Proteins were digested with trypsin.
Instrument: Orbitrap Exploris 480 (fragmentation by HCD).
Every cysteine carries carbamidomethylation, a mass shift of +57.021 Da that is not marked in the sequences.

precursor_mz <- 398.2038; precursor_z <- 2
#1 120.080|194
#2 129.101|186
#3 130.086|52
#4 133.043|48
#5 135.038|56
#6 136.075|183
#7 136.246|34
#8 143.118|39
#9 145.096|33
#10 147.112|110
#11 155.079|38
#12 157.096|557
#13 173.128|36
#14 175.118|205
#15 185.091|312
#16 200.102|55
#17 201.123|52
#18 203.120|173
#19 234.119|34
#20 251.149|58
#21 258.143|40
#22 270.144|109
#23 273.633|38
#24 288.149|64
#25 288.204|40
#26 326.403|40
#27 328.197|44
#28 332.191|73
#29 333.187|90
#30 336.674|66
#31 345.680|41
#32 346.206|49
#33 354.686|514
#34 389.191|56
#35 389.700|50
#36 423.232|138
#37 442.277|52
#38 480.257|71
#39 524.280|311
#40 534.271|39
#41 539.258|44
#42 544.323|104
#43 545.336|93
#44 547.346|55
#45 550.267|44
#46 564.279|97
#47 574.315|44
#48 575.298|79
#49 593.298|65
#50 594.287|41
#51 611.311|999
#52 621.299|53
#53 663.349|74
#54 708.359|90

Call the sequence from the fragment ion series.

Precursor m/z 398.2038, charge 2+, neutral mass 794.393 Da.

The y series goes from the C-terminus, and its starting value is water plus a proton (19.018):
y1 175.118: +156.100 = R
y3 423.232: +248.114 = a gap that could be F + T
y4 524.280: +101.048 = T
y5 611.311: +87.031 = S
y6 708.359: +97.048 = P
Remainder from the last y ion to MH+: 87.04 = S

Sequence with mass gaps: SPST[248.114 Da]R.

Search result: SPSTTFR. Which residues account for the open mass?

248.114 Da is TF, whose residues add up to 248.116.
Calculated mass 794.392 Da; observed 794.393 Da.

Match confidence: secure, 99%
Assignments: 120.08 F immonium, 157.10 a2, 175.12 y1, 185.09 b2, 345.68 y6-H2O^2, 354.69 y6^2, 423.23 y3, 524.28 y4, 593.30 y5-H2O, 594.29 y5-NH3, 611.31 y5, 708.36 y6